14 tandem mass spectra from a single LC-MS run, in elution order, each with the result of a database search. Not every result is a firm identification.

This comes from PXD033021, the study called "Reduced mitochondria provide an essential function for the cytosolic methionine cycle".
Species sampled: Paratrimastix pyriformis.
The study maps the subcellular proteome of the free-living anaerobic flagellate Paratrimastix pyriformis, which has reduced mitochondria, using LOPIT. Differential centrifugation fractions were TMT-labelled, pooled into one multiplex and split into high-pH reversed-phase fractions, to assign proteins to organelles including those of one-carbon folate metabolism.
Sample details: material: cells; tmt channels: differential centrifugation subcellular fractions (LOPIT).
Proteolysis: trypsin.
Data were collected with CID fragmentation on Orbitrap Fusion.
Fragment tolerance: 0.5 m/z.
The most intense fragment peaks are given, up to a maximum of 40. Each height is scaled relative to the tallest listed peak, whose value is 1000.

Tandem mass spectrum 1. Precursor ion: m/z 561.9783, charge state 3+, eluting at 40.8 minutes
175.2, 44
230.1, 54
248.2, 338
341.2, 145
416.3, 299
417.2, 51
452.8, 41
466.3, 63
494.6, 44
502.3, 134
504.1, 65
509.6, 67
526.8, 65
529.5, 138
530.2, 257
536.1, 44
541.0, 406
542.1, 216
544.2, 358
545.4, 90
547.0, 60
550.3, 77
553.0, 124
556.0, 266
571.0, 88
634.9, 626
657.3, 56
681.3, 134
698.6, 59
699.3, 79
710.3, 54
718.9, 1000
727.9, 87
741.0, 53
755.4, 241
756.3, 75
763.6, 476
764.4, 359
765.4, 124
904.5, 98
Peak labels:
175.2,y1
341.2,b4 2+
416.3,b2
452.8,y8 2+
502.3,y9 2+
541.0,b8 2+
544.2,b3
556.0,prec-H2O 3+
571.0,y10 2+
634.9,y11 2+
681.3,b4
755.4,b12 2+
904.5,y8
Sequence: (tmt)-Q(deam)GQHVTVTSVELR (85%); or (tmt)-QGQ(deam)HVTVTSVELR (10%)
These differ only in where the modification sits.

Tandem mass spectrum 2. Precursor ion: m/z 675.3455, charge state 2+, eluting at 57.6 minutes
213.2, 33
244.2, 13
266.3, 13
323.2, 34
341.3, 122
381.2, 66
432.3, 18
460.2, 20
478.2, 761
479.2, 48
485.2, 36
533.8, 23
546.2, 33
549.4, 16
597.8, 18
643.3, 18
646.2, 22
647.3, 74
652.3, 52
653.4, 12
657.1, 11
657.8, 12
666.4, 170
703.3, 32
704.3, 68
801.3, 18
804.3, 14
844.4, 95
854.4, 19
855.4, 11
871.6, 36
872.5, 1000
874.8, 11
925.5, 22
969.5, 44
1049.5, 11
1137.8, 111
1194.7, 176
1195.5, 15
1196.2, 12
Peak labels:
213.2,y2
381.2,y4
460.2,y5-H2O
478.2,y5
479.2,y5 13C
546.2,b3
646.2,y7
647.3,b4
666.4,prec-H2O 2+
703.3,y8
704.3,b5
844.4,a7
854.4,b7-H2O
872.5,b7
969.5,b8
1137.8,b10
1194.7,b11
Sequence: (tmt)-ANMTGPAPPAGH (99%)

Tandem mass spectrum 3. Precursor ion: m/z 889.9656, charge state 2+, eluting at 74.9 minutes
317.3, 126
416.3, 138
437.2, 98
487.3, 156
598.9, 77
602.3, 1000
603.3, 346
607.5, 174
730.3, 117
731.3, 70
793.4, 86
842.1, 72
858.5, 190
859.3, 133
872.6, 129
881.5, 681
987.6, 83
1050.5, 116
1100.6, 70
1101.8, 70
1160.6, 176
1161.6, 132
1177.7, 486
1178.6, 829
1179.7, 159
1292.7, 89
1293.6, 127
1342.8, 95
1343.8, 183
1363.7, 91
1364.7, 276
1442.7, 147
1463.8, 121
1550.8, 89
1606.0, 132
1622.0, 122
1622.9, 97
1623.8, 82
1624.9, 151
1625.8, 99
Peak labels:
317.3,b1
416.3,b2
437.2,y3
487.3,b3
602.3,b4
603.3,b4 13C
793.4,y6
858.5,b6
859.3,b6 13C
1100.6,b8
1160.6,y9-NH3
1161.6,y9-NH3 13C
1177.7,y9
1292.7,y10
1342.8,b10
1363.7,y11
Sequence: (tmt)-SVADQQQNLEVYR (99%)

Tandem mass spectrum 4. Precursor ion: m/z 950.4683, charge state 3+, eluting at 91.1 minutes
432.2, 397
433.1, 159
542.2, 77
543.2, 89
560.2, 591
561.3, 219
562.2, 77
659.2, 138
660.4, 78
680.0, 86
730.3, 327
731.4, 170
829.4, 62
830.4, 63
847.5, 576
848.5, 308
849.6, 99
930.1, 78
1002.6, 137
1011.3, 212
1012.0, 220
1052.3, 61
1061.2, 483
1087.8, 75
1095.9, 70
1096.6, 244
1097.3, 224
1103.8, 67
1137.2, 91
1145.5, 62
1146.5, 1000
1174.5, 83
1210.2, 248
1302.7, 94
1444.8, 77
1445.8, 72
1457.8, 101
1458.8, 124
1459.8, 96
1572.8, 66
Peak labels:
432.2,y3
433.1,y3 13C
542.2,y4-H2O
543.2,y4-NH3
560.2,y4
561.3,y4 13C
659.2,y5
660.4,y5 13C
680.0,b12 2+
730.3,y6
731.4,y6 13C
847.5,b6
848.5,b6 13C
1011.3,b18 2+
1095.9,b20 2+
1174.5,y23 2+
1457.8,b13
Sequence: (tmt)-C(cam)LESGAPGTAQGVGSQQYVAVQPC(cam)R (90%)

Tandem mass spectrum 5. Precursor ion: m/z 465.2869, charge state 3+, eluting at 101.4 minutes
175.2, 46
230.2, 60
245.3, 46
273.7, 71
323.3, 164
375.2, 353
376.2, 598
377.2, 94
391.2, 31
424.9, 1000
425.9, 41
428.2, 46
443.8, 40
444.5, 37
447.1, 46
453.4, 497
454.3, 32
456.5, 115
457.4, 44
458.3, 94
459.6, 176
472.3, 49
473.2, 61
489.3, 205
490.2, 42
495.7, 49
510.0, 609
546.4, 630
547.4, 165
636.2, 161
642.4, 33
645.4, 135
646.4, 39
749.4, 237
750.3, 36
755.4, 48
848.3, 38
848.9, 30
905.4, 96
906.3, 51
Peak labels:
245.3,y2 2+
273.7,y3 2+
323.3,y4 2+
375.2,b4 2+
376.2,y1
377.2,y1 13C
424.9,b5 2+
453.4,b6 2+
459.6,prec-H2O 3+
472.3,y2-NH3
473.2,b2
489.3,y2
490.2,y2 13C
510.0,b7 2+
546.4,y3
547.4,y3 13C
636.2,b3
645.4,y4
646.4,y4 13C
749.4,b4
750.3,b4 13C
905.4,b6
906.3,b6 13C
Sequence: (tmt)-N(deam)QYLVGIK(tmt) (50%); or (tmt)-NQ(deam)YLVGIK(tmt) (50%)
These differ only in where the modification sits.

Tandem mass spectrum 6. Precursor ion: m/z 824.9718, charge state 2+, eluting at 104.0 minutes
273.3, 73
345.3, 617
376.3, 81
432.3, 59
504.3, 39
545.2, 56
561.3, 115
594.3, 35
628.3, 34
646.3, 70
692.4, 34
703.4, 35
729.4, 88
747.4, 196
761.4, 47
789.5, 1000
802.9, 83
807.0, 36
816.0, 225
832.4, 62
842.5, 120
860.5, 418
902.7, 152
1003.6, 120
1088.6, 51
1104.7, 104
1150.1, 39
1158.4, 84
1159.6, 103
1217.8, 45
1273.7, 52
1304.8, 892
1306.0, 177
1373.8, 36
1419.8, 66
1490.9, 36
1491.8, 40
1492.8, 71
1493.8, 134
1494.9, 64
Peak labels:
345.3,b1
376.3,y1
432.3,b2
504.3,y3
545.2,b3
561.3,y4
628.3,b4-H2O
646.3,b4
692.4,y5
729.4,b5-H2O
747.4,b5
789.5,y6
816.0,prec-H2O 2+
832.4,a6
842.5,b6-H2O
860.5,b6
902.7,y7
1003.6,y8
1088.6,b8
1104.7,y9
1217.8,y10
1273.7,b11
1304.8,y11
Sequence: (tmt)-N(deam)SLTTLPMGGAK(tmt) (99%)

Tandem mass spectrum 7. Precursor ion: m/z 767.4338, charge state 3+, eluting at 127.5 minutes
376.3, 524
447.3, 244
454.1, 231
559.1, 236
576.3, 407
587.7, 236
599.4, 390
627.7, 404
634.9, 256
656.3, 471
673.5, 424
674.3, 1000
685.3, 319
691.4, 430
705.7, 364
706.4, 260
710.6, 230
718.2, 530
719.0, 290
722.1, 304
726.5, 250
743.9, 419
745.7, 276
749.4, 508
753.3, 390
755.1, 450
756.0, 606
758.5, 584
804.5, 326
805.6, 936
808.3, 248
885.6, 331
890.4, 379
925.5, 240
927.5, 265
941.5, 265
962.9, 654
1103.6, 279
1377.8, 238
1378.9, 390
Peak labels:
376.3,y1
447.3,y2
576.3,y3
587.7,y10 2+
599.4,b9 2+
627.7,b10 2+
656.3,b11 2+
685.3,b4
691.4,y4
705.7,b12 2+
805.6,b14 2+
808.3,y14 2+
885.6,b6
890.4,y6
927.5,b16 2+
962.9,b17 2+
1103.6,y9
Sequence: (tmt)-ENVISILQAGGVQADQ(deam)AK(tmt) (99%)

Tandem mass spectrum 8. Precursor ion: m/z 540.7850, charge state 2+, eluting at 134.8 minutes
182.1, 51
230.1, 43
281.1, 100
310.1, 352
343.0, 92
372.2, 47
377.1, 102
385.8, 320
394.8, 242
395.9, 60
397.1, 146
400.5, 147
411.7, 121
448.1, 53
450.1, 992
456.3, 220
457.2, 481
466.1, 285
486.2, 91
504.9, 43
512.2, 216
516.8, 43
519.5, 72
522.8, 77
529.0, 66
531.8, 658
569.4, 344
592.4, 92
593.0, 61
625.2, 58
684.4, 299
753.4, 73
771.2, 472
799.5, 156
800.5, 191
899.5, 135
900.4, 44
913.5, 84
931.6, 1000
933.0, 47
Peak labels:
310.1,y2
343.0,b1
397.1,y3
456.3,b2
512.2,y4
531.8,prec-H2O 2+
569.4,b3
625.2,y5
684.4,b4
753.4,b5-H2O
771.2,b5
913.5,b6-H2O
931.6,b6
Sequence: (tmt)-LLLDSC(cam)M (99%)

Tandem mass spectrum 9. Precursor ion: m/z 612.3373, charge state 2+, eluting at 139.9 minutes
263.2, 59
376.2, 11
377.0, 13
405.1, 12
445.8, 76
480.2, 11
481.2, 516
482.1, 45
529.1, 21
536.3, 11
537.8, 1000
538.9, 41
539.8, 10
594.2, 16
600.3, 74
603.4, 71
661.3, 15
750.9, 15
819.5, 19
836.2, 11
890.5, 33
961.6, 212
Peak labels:
263.2,y2
603.4,prec-H2O 2+
661.3,b4
819.5,b6
890.5,b7
961.6,b8
Sequence: (tmt)-FLGNSAAALM (90%)

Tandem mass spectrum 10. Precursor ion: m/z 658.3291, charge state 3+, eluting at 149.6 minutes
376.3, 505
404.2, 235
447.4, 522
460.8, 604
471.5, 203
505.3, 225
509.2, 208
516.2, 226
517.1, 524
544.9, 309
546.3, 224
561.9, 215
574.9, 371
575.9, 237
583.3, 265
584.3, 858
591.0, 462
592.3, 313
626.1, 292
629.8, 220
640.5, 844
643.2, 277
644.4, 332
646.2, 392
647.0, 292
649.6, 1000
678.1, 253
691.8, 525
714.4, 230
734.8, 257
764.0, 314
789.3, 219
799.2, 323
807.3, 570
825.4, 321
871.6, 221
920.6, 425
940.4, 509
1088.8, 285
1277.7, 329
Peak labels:
404.2,y7-H2O 2+ or b5 2+
517.1,b7 2+
574.9,b8 2+
644.4,b4
691.8,b10 2+
807.3,b12 2+ or b5
825.4,y7
871.6,b13 2+
920.6,b6
940.4,y8
Sequence: (tmt)-TLAEYLLDYADDEGR (90%)

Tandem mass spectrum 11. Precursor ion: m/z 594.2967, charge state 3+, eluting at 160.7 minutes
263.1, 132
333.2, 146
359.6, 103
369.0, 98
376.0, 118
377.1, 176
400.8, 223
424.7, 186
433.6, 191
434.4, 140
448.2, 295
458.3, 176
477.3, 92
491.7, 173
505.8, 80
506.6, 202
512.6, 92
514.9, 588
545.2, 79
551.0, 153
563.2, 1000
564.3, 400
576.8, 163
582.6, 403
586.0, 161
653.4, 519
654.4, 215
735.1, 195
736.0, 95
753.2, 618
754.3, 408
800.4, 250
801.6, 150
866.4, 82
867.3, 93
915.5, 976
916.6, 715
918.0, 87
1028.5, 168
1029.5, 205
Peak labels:
333.2,y3
377.1,y6 2+
400.8,b4 2+
424.7,y7-H2O 2+
433.6,y7 2+
448.2,y4
458.3,b5 2+
491.7,y8 2+
505.8,b6-H2O 2+
514.9,b6 2+
545.2,y5-H2O
563.2,y5
564.3,y5 13C
653.4,b3
654.4,b3 13C
753.2,y6 or b10 2+
800.4,b4
801.6,b4 13C
866.4,y7
915.5,b5
916.6,b5 13C
1028.5,b6
Sequence: (tmt)-LYFFDLW(kyn)DDGTR (90%)

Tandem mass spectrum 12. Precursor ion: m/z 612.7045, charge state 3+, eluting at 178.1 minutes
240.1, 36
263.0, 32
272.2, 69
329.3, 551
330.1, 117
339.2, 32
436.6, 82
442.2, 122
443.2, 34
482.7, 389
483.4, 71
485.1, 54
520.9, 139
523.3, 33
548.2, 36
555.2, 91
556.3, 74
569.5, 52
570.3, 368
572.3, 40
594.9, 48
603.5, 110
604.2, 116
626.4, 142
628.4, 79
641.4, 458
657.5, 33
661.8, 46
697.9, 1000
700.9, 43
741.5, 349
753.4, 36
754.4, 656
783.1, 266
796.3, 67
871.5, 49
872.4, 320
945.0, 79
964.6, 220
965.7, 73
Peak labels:
272.2,y2
329.3,b1 or y3
442.2,y4
443.2,y4 13C
482.7,y10 2+
520.9,b8 2+
555.2,y5
570.3,b9 2+
626.4,y6
628.4,b4
641.4,b11 2+
697.9,b12 2+
741.5,b5
754.4,y15 2+ or b13 2+
783.1,b14 2+
872.4,b6
964.6,y10
965.7,y10 13C
Sequence: (tmt)-VN(deam)ALLMPAVAALLGPR (80%); or another sequence or form (20%)

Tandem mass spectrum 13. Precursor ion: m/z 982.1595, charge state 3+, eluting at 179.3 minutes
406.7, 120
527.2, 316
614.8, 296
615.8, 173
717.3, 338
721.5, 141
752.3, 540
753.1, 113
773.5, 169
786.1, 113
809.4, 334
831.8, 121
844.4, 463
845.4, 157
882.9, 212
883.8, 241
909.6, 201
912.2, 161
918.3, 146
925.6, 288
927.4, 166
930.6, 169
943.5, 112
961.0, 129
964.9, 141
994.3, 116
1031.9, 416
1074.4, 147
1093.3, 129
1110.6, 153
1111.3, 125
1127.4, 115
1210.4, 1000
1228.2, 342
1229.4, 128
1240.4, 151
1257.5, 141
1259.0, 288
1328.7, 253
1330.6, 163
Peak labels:
527.2,y5
721.5,y13 2+
752.3,b13 2+
809.4,b14 2+
844.4,b15 2+
918.3,b16 2+
925.6,b7-H2O
943.5,b7
1031.9,b18 2+
1110.6,y10
1257.5,y11
1328.7,y12
Sequence: (tmt)-VN(deam)GNQSIEGVFGAIAFNLDQLGNHAE (70%); or (tmt)-VNGN(deam)QSIEGVFGAIAFNLDQLGNHAE (15%); or another sequence or form (15%)
These differ only in where the modification sits.

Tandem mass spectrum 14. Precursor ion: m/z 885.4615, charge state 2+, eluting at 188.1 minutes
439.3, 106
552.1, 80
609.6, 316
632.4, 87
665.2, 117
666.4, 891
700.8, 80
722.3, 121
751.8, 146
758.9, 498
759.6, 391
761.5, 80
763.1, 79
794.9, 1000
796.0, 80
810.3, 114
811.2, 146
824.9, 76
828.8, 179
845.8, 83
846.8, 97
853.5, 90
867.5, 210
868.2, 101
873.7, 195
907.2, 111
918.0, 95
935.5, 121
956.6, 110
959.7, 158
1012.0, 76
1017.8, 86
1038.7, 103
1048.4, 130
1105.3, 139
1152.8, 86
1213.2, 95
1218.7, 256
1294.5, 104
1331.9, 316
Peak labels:
439.3,y3
552.1,y4
665.2,y5
722.3,y6
935.5,b6
1048.4,b7
1218.7,b9
1331.9,b10
Sequence: (tmt)-C(cam)VDPYALGLLWAY (90%)